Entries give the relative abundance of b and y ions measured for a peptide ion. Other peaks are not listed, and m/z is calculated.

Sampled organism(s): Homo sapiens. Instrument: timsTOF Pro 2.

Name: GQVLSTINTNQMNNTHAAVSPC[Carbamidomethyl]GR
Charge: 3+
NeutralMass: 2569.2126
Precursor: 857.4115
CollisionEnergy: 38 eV
masses: [1193.073,1169.548,1143.539,1090.032,1086.997,1043.481,992.957,954.457,948.455,936.415,914.494,879.394,877.418,828.870,817.398,813.446,771.849,746.361,707.819,699.404,675.324,642.299,586.320,585.278,576.256,489.224,485.272,398.240,285.156,196.589]
heights: [56,30,88,5,100,52,56,17,5,69,36,59,80,53,78,24,74,53,47,49,37,69,47,53,12,38,67,48,33,5]
ion: ["y22^2","y11","y21^2","b21^2","y20^2","y19^2","y18^2","y9","b18^2","y17^2","b9","y16^2","b16^2","y15^2","y8","b8","y14^2","y7","y13^2","b7","y6","y12^2","b6","y11^2","y5","y4","b5","b4","b3","y3^2"]

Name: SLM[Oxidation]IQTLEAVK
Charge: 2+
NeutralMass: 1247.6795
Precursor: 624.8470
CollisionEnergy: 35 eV
masses: [1102.581,1048.571,932.476,690.349,660.393,589.301,559.345,317.218]
heights: [18,34,35,13,58,100,24,44]
ion: ["b10","y9","b8","b6","y6","b5","y5","y3"]

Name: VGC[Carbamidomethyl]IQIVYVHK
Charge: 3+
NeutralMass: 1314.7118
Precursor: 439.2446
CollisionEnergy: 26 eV
masses: [999.599,886.515,770.423,758.456,671.354,645.372,558.270,546.303,430.212,383.240]
heights: [86,43,81,70,58,100,98,54,22,78]
ion: ["y8","y7","b7","y6","b6","y5","b5","y4","b4","y3"]

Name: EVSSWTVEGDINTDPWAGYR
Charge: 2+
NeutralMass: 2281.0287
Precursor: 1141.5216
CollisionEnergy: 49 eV
masses: [1693.782,1592.734,1533.670,1493.666,1418.643,1364.623,1317.596,1307.601,1203.553,1192.575,1090.469,1079.490,975.442,965.448,918.420,864.400,789.378,749.373,690.309,589.262,466.241,403.182,395.204]
heights: [8,9,21,3,11,20,19,3,9,15,9,34,18,15,32,17,20,100,29,43,31,29,44]
ion: ["y15","y14","b14","y13","b13","y12","b12","y11","b11","y10","b10","y9","b9","y8","b8","y7","b7","y6","b6","b5","y4","b4","y3"]

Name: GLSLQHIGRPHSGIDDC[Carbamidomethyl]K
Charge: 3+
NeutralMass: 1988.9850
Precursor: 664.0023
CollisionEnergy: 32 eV
masses: [1241.569,962.553,922.447,910.447,866.931,842.432,810.389,806.452,794.335,784.918,749.430,746.360,677.830,650.281,636.346,621.288,514.727,481.780,422.170,307.143,258.145]
heights: [44,74,58,73,80,46,68,34,16,36,42,75,61,59,63,63,65,100,57,37,43]
ion: ["y11","b9","b17^2","y16^2","y15^2","b16^2","y14^2","b8","y7","b15^2","b7","y13^2","y12^2","y5","b6","y11^2","y9^2","b9^2","y3","y2","b3"]

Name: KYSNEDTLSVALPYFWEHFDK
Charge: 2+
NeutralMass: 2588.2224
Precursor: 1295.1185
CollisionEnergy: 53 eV
masses: [1321.663,1268.573,861.389,737.310,622.283,546.267,409.208]
heights: [38,46,43,49,75,100,48]
ion: ["b12","y9","y6","b6","b5","y4","y3"]

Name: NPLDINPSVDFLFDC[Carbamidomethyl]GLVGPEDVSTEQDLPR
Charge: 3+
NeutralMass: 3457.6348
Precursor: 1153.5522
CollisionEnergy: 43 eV
masses: [1587.769,1541.744,1472.742,1325.674,1304.615,1065.521,950.494,945.464,858.432,771.376,757.384,721.842,693.331,667.341,644.804,628.341,553.298,325.187]
heights: [17,8,35,47,22,29,44,50,16,74,53,53,100,64,7,79,65,85]
ion: ["b14","y14","b13","b12","y23^2","b10","b9","y8","y7","y14^2","y6","y13^2","y12^2","b6","y11^2","y5","b5","b3"]

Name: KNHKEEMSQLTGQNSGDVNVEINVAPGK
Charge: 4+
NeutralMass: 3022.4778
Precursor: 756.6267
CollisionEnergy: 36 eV
masses: [1383.669,1277.104,1254.669,1225.599,1220.082,1163.540,1139.642,1112.515,1099.019,1049.484,1040.573,992.463,984.457,942.929,926.531,897.425,885.415,856.905,849.426,827.462,813.389,766.384,756.886,756.367,699.865,698.420,692.338,663.827,656.349,613.303,585.336,556.761,520.790,508.299,492.732,471.293,463.769,449.216,414.235,383.696,372.224,301.187]
heights: [13,41,29,17,44,37,21,33,56,71,45,63,46,98,32,49,55,37,10,58,45,34,27,46,24,57,41,47,27,100,46,35,31,39,46,21,5,19,17,52,60,40]
ion: ["b12","b23^2","y12","b10","b22^2","b21^2","y11","b9","b20^2","b19^2","y10","b18^2","b8","b17^2","y9","b7","b16^2","b15^2","y17^2","y8","b14^2","b6","y15^2","b13^2","y14^2","y7","b12^2","b11^2","y13^2","b10^2","y6","b9^2","y10^2","b4","b8^2","y5","y9^2","b7^2","y8^2","b6^2","y4","y3"]

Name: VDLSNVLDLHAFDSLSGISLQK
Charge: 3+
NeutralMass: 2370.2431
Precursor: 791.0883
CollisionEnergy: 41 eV
masses: [1402.733,1265.674,1194.636,1136.595,1079.081,1047.568,1022.539,979.023,932.541,922.002,872.467,856.441,845.509,815.925,758.412,741.414,732.425,720.362,701.870,645.393,628.330,597.822,588.372,553.796,529.262,475.287,388.255,328.187,275.171]
heights: [24,23,35,56,44,47,57,39,38,85,100,46,43,100,46,41,45,46,48,82,39,59,68,17,42,29,84,29,26]
ion: ["y13","y12","y11","y21^2","y20^2","y10","y19^2","y18^2","y9","y17^2","y16^2","b8","y8","y15^2","y14^2","b7","y7","b13^2","y13^2","y6","b6","y11^2","y5","b10^2","b5","y4","y3","b3","y2"]

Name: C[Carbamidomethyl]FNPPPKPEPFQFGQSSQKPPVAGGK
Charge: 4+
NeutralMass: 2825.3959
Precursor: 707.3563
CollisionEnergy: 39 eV
masses: [1164.551,1154.608,1055.584,968.552,880.460,841.403,758.399,753.462,694.370,625.367,620.836,616.255,528.296,431.261,422.149,332.193,308.106,261.156]
heights: [18,44,35,17,20,32,42,41,54,100,38,28,25,42,58,44,44,35]
ion: ["b10","y22^2","y11","y10","y17^2","b7","y15^2","y8","y14^2","y7","y13^2","b5","y11^2","y5","b3","y4","b2","y3"]

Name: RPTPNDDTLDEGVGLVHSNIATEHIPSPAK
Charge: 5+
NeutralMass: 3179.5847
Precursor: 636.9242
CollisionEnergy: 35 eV
masses: [1501.776,1364.717,1311.581,1277.685,1254.560,1163.642,1142.600,1125.517,1086.058,1050.558,1028.545,1010.490,979.521,964.023,935.513,908.945,897.406,885.979,878.473,857.468,800.926,796.358,751.392,749.430,682.862,681.331,627.784,612.372,566.305,563.262,525.783,505.749,499.287,490.264,449.207,402.235,398.683,355.209,315.203,254.161,218.150]
heights: [10,17,3,18,12,10,12,14,26,15,18,21,8,27,30,20,42,38,15,29,23,84,18,16,30,61,25,27,63,28,33,27,72,24,32,22,32,55,100,17,23]
ion: ["y14","y13","b12","y12","b11","y11","y22^2","b10","y21^2","y10","y20^2","b9","y9","y19^2","y18^2","b17^2","b8","y17^2","y8","y16^2","y15^2","b7","y14^2","y7","y13^2","b6","b11^2","y6","b5","b10^2","y10^2","b9^2","y5","y9^2","b8^2","y4","b7^2","b3","y3","b2","y2"]